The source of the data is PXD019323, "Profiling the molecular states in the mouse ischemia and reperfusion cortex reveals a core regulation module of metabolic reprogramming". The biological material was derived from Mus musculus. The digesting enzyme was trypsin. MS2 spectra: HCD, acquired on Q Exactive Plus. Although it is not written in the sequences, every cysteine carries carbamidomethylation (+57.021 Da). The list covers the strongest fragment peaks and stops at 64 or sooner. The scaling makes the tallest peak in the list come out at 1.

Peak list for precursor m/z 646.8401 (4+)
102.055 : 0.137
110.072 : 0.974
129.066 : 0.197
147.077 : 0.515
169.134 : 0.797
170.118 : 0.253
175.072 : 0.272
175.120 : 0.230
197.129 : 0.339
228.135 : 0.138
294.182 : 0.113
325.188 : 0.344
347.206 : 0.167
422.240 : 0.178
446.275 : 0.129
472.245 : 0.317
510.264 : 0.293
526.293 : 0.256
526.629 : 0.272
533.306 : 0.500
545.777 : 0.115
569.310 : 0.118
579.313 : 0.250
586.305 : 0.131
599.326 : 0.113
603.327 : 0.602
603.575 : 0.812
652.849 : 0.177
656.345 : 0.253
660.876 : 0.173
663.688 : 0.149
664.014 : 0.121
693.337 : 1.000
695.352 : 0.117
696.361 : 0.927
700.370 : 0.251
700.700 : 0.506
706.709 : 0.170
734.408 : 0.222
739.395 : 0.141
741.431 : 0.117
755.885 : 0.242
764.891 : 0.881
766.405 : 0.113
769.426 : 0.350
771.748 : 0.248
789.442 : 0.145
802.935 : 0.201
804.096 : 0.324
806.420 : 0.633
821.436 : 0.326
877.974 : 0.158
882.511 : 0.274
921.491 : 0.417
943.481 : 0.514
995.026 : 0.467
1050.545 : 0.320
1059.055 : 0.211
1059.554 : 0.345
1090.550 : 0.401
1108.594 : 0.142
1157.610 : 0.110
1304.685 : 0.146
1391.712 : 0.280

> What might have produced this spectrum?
{"SSPPVQFSLLHSK(+86.04)FHLCSVATR": "90%"}

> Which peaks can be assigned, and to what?
  693.337 y6
  110.072 Imm-H
  696.361 y11^2
  764.891 y12^2
  603.575 y20^4+i
  169.134 internal PV-CO
  806.420 y7
  603.327 y20^4
  147.077 a2
  943.481 b9
  533.306 y5
  995.026 y16^2
  921.491 y15^2
  1090.550 y9
  1059.554 y17^2+i
  325.188 internal PVQ
  197.129 internal PV
  821.436 b14^2
  804.096 y20^3
  1050.545 y17-NH3^2
  472.245 y8^2
  510.264 y12^3
  1391.712 y11
  175.072 b2
  656.345 internal PPVQFS
  771.748 y19^3
  755.885 y12-H2O^2
  175.120 y1
  1059.055 y17^2
  422.240 internal PPVQ
  652.849 y10^2
  347.206 y3
  877.974 y14^2
  663.688 y16^3
  1304.685 y10
  1108.594 y18^2
  739.395 y18^3
  228.135 internal VQ
  446.275 y4
  569.310 internal PPVQF
  545.777 y9^2
  294.182 internal PPV